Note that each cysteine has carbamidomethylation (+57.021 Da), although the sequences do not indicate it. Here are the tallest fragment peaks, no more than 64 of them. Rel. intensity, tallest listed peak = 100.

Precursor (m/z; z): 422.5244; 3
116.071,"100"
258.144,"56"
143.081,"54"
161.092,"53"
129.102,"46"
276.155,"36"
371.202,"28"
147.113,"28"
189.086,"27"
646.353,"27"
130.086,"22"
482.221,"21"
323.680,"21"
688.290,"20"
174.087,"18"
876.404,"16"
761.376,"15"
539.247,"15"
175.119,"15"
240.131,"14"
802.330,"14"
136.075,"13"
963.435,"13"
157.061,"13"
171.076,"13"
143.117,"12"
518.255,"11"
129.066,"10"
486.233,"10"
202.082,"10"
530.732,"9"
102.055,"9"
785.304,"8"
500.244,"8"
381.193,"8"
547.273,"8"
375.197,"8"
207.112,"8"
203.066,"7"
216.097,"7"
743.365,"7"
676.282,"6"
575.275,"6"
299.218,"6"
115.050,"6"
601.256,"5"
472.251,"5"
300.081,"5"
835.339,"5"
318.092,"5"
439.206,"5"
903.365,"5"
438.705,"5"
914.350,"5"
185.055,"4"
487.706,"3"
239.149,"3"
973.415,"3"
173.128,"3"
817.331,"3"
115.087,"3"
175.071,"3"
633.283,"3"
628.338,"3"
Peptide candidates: {"STNSDDVRDEK": "99%"}
Matched intensity: 60%
Bonds covered: 7 of 10
Precursor neutral mass: 1264.551 Da
Residues the ladder does not order: S1-T2, V7-D9
Fragment assignments: Imm-E = 102.06; y1-H2O = 129.10; y1-NH3 = 130.09; y1 = 147.11; a2 = 161.09; b2-H2O = 171.08; int NS-CO = 174.09; int SD-CO = 175.07; int SD-H2O = 185.06; b2 = 189.09; int NS = 202.08; int SD = 203.07; int TN = 216.10; y2-H2O = 258.14; y2 = 276.16; int SDD-H2O = 300.08; int SDD = 318.09; y5^2+ = 323.68; int DVR = 371.20; y6^2+ = 381.19; y7^2+ = 438.71; y7^2+ isotope = 439.21; y8^2+ = 482.22; int DDVR = 486.23; int VRDE = 500.24; y9-NH3^2+ = 530.73; y9^2+ = 539.25; y5-H2O = 628.34; parent^2+ = 633.28; y5 = 646.35; y6-H2O = 743.37; y6 = 761.38; y7 = 876.40; y8 = 963.44

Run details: Source species: Homo sapiens. Sample details: run type: fraction series; strain: HCCLM3; material: cells; health: hepatocellular carcinoma; method: Q Exactive, data-dependent LC-MS/MS. Peptide fragmentation: HCD.